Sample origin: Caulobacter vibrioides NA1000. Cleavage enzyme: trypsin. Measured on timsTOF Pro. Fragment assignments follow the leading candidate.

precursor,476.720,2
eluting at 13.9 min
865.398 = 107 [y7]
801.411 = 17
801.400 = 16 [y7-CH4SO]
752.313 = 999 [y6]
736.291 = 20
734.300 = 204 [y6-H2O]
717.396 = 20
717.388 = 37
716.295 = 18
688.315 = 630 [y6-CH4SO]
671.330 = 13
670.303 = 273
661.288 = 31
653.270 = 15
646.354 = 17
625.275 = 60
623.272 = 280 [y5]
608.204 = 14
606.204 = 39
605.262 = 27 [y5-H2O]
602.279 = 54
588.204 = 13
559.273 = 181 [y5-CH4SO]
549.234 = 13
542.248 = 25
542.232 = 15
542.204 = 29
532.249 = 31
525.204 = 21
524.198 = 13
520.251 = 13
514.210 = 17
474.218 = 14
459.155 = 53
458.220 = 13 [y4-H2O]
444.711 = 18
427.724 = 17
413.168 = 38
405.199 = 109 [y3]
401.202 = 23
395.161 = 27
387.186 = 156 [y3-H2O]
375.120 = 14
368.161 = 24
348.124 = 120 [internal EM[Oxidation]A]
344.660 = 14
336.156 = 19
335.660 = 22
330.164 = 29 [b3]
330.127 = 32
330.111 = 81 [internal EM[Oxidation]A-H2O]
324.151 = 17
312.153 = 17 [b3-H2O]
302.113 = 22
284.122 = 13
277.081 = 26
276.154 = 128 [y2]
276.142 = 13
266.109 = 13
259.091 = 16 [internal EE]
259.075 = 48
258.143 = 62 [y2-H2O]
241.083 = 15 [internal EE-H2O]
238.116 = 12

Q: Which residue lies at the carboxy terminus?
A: The residue is lysine (K).

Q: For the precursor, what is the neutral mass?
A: It comes to 951.425 Da, via (m/z − 1.00728) × 2.

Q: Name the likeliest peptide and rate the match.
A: SLEM[Oxidation]AEEK
ID confidence: 0.99

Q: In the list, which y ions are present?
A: y2, y3, y5, y6 and y7.

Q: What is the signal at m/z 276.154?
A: m/z 276.154 = y2; the last 2 residues (EK), charge 1+.